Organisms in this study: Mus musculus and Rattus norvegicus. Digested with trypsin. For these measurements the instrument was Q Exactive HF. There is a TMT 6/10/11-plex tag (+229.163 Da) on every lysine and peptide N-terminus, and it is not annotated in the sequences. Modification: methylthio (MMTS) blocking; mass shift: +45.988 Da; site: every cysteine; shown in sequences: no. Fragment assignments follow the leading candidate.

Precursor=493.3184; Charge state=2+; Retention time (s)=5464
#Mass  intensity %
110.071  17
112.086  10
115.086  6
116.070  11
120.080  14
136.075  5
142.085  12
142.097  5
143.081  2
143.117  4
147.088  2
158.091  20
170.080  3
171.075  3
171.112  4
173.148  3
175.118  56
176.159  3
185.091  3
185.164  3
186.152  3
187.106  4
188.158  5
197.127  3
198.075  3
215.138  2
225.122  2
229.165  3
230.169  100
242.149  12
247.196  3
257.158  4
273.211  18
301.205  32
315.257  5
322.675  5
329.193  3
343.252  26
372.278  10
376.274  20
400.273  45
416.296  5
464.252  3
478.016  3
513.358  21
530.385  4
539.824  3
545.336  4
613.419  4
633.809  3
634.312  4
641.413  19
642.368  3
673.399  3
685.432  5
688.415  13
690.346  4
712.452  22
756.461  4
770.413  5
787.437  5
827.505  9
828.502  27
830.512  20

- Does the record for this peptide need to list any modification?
  No, nothing to report.

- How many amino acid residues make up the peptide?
  The peptide is 7 residues long.

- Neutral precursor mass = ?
  984.622 Da, from (m/z − 1.00728) × 2.

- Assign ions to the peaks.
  [(175.118, "y1 +R"), (685.432, "y6"), (301.205, "b1 +A"), (400.273, "b2 +V"), (513.358, "b3 +L"), (641.413, "b4 +Q"), (712.452, "b5 +A"), (158.091, "y1-17"), (257.158, "y2-17"), (273.211, "a1"), (372.278, "a2"), (613.419, "a4"), (112.086, "imm. R-17"), (230.169, "whole tag")]

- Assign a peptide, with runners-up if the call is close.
  AVLQAVR (probable, 95%)

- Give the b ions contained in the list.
  b1, b2, b3, b4 and b5.

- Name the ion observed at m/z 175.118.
  The ion observed at m/z 175.118 is y1. It represents the last residue (R), charge 1+.

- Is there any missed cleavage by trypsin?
  No, none.